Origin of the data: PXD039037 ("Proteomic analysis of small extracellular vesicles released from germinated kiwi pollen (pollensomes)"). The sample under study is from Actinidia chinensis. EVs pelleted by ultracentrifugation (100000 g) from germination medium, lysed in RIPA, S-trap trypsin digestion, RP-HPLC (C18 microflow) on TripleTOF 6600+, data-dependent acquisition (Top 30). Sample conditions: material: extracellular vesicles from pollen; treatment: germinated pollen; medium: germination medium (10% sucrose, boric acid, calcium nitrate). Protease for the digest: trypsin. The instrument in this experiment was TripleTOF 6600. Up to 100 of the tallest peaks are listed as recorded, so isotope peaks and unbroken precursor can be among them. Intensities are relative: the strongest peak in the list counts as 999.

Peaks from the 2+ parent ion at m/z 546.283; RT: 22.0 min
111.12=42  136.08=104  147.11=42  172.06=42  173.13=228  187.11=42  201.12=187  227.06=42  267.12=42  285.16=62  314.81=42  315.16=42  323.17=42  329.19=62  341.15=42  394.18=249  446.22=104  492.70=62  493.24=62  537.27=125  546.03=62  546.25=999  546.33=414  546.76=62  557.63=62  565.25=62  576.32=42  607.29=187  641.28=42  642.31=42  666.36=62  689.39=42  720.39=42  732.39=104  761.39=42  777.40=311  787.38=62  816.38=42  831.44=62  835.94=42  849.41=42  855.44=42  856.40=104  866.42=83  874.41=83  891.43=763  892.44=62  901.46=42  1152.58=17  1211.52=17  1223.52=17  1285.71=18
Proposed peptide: SLNGINVSC(+57.02)K
Confidence: probable
Theoretical neutral mass: 1090.5441 Da | Matched intensity: 42%
Ions assigned:
a2: 173.13
b2: 201.12
b3: 315.16
y3: 394.18
y8++: 446.22
y4: 493.24
precursor-H2O++: 537.27
y5: 607.29
y7: 777.40
y8-NH3: 874.41
y8: 891.43
y8 iso1: 892.44